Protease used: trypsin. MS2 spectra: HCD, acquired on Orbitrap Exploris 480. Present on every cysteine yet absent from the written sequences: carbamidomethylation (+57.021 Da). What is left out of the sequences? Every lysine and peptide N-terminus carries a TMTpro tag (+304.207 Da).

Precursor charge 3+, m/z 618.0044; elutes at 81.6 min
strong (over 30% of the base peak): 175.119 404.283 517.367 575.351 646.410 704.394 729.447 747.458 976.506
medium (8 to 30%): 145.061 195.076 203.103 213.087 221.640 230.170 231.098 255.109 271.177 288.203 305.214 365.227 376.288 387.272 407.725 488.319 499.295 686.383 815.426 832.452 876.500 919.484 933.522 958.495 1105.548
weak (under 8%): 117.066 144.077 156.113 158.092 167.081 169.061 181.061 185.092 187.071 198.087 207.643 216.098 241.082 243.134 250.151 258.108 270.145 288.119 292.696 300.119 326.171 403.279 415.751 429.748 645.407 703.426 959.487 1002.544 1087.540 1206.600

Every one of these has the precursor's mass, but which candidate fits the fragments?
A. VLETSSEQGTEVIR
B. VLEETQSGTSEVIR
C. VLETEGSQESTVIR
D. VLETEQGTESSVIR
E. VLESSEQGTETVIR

Answer: C, VLETEGSQESTVIR.

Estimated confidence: confident, 99%
Peak identities: 117.07 (internal GS-CO) | 145.06 (internal GS) | 158.09 (y(1)-NH3) | 169.06 (internal EG-H2O) | 175.12 (y(1)) | 187.07 (internal EG) | 198.09 (internal SQ-H2O) | 203.10 (internal ET-CO) | 213.09 (internal ET-H2O) | 216.10 (internal SQ) | 231.10 (internal ET) | 243.13 (internal LE) | 258.11 (internal QE) | 271.18 (y(2)-NH3) | 288.12 (internal TEG) | 288.20 (y(2)) | 305.21 (tag ion) | 376.29 (a(1)) | 387.27 (y(3)) | 404.28 (b(1)) | 407.73 (y(7)-H2O(2+)) | 488.32 (y(4)) | 517.37 (b(2)) | 575.35 (y(5)) | 646.41 (b(3)) | 686.38 (y(6)-H2O) | 704.39 (y(6)) | 729.45 (b(4)-H2O) | 747.46 (b(4)) | 815.43 (y(7)-NH3) | 832.45 (y(7)) | 876.50 (b(5)) | 919.48 (y(8)) | 933.52 (b(6)) | 958.50 (y(9)-H2O) | 959.49 (y(9)-NH3) | 976.51 (y(9)) | 1002.54 (b(7)-H2O) | 1087.54 (y(10)-H2O) | 1105.55 (y(10)) | 1206.60 (y(11))